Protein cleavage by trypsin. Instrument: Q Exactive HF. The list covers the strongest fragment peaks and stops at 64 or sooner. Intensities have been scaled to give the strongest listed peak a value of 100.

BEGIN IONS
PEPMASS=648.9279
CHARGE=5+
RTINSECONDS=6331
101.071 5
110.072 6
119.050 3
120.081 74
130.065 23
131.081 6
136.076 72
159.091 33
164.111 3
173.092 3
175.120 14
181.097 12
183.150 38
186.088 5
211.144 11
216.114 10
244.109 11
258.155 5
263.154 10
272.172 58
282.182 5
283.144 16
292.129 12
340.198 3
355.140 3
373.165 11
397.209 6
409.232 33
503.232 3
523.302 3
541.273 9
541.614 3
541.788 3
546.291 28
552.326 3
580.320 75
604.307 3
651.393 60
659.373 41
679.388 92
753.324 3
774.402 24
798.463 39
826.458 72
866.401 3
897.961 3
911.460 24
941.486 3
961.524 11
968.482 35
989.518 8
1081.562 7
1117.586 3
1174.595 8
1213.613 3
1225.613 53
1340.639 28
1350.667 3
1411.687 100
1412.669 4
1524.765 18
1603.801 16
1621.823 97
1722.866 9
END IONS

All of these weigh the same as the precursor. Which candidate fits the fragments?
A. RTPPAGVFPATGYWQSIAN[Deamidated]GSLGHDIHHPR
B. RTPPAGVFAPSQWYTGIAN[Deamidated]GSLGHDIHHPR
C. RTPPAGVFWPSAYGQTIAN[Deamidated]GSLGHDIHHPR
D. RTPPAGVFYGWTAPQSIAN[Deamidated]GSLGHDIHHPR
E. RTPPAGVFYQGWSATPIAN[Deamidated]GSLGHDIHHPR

E fits best. Matches among the b and y ions: 19 for A, 19 for B, 20 for C, 20 for D and 25 for E.

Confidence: confident, 98%
Fragment matches: 101.071 [imm. Q]; 110.072 [imm. H]; 120.081 [imm. F]; 136.076 [imm. Y]; 159.091 [imm. W]; 173.092 [AT internal]; 175.120 [y1]; 183.150 [PI-CO internal]; 186.088 [QG internal]; 211.144 [PI internal]; 216.114 [GW-CO internal]; 244.109 [GW internal]; 258.155 [b2]; 272.172 [y2]; 282.182 [PIA internal]; 292.129 [YQ internal]; 340.198 [b7++]; 397.209 [PIAN[Deamidated] internal]; 409.232 [y3]; 523.302 [b5]; 541.273 [y15+++]; 546.291 [y4]; 552.326 [a6]; 580.320 [b6]; 604.307 [y11-H2O++]; 651.393 [a7]; 659.373 [y5]; 679.388 [b7]; 774.402 [y6]; 798.463 [a8]; 826.458 [b8]; 911.460 [y7]; 961.524 [a9]; 968.482 [y8]; 989.518 [b9]; 1081.562 [y9]; 1117.586 [b10]; 1174.595 [b11]; 1225.613 [y11]; 1340.639 [y12]; 1350.667 [y25-H2O++]; 1411.687 [y13]; 1524.765 [y14]; 1603.801 [y15-H2O]; 1621.823 [y15]; 1722.866 [y16]